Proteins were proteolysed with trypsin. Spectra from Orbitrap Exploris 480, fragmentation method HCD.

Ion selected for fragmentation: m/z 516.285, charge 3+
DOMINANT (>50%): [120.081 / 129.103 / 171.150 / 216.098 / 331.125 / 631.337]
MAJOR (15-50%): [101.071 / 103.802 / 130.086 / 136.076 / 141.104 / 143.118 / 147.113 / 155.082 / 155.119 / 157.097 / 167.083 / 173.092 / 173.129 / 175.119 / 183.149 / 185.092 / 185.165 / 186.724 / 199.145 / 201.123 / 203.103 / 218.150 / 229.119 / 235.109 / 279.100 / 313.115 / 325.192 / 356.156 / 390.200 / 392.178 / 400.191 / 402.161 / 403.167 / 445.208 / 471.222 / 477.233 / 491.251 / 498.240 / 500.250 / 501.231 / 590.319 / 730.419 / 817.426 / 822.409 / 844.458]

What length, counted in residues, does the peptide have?
It contains 14 residues.

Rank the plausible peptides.
VVYDLINVIQGDAK [99%]

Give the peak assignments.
{"imm(Q)": 101.071, "y1-18": 129.103, "y1-17": 130.086, "imm(Y)": 136.076, "y1": 147.113, "a2": 171.150, "b2": 199.145, "y2-17": 201.123, "y2": 218.150, "y4": 390.200, "b4": 477.233, "int VYDL": 491.251, "y5-18": 500.250, "y5-17": 501.231, "b5": 590.319, "y6": 631.337, "y7": 730.419, "y8": 844.458}

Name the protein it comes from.
Septum site-determining protein MinD (minD, Q1M5J1, Rhizobium johnstonii), residues 57 to 70; number of other genes with the same peptide: 4.

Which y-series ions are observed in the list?
y1, y2, y4, y6, y7 and y8.

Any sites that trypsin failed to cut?
Count: 0.